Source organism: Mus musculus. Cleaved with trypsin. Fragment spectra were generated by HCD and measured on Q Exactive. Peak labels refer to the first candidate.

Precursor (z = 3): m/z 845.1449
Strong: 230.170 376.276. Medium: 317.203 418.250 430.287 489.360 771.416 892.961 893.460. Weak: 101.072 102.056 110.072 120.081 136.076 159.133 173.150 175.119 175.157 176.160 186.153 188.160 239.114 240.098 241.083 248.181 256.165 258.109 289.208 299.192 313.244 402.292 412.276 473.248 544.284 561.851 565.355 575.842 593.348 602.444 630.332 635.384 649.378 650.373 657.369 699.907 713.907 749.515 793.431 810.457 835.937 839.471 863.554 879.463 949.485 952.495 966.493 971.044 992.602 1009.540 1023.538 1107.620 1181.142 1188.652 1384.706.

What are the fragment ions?
376.276: y(1)
489.360: y(2)
602.444: y(3)
749.515: y(4)
863.554: y(5)
992.602: y(6)
1107.620: y(7)
971.044: y(12)(2+)
317.203: b(1)
430.287: b(2)
593.348: b(3)
650.373: b(4)
793.431: b(5)
575.842: b(6)(2+)
649.378: b(7)(2+)
713.907: b(8)(2+)
771.416: b(9)(2+)
835.937: b(10)(2+)
892.961: b(11)(2+)
966.493: b(12)(2+)
412.276: b(2)-H2O
289.208: a(1)
402.292: a(2)
565.355: a(3)
839.471: precursor-NH3(3+)
102.056: imm E
120.081: imm F
136.076: imm Y
230.170: whole tag
893.460: b(11)(2+) iso1

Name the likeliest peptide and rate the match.
(+229.16)-SIYGE(+14.02)K(+229.16)FEDENFILK(+229.16) (90%)

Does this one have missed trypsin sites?
1 found, after K6.

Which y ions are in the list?
y1, y2, y3, y4, y5, y6, y7 and y12.

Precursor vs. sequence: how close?
Calculation gives m/z 845.1434, hence an error of +1.8 ppm.

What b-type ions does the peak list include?
b1, b2, b3, b4, b5, b6, b7, b8, b9, b10, b11 and b12.